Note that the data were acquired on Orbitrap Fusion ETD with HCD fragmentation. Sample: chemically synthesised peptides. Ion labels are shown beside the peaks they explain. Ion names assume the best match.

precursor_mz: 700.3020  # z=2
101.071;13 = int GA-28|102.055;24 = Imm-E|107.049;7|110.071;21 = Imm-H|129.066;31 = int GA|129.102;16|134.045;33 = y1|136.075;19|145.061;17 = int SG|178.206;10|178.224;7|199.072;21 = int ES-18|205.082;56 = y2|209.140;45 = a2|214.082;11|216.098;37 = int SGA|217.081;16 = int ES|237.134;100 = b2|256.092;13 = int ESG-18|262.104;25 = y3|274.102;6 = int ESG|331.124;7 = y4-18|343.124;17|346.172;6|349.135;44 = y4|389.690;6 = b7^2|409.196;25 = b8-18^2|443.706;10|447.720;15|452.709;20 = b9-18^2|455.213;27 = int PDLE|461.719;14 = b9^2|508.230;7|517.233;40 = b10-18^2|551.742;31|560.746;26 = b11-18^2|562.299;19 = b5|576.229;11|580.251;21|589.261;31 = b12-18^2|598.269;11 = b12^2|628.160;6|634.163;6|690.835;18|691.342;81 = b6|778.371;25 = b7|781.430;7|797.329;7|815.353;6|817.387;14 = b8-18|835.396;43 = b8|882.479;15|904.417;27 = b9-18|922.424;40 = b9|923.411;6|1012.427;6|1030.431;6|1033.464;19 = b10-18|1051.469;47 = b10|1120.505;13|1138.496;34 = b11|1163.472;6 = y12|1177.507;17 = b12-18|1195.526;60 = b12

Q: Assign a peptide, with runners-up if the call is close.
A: HVPDLESGSESGAD [99%]

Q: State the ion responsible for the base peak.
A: The ion b2 accounts for m/z 237.134: the first 2 residues (HV), charge 1+.